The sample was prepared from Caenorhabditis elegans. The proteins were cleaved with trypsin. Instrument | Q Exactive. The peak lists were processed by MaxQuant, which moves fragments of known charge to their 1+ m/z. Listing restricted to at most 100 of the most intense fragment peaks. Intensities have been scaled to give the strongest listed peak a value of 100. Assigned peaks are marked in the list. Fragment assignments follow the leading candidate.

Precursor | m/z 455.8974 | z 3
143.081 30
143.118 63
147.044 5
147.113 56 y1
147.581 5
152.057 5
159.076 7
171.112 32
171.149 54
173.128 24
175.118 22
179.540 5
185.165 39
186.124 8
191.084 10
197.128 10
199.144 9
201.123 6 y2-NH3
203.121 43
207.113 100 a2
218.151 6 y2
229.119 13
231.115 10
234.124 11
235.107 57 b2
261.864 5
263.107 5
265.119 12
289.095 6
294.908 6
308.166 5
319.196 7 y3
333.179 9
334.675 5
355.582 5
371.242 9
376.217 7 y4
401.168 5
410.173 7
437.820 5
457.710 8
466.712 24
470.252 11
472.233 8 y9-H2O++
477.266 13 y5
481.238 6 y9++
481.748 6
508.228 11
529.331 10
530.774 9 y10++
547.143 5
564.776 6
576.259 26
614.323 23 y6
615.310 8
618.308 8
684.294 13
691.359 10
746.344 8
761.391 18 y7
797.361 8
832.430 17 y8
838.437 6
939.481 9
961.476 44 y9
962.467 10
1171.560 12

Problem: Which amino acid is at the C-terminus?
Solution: K, that is, lysine.

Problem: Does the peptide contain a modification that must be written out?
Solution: No modification to report.

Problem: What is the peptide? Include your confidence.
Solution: YAAVEAFHTGTAK
Estimated confidence: 0.99

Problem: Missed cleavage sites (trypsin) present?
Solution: No, none.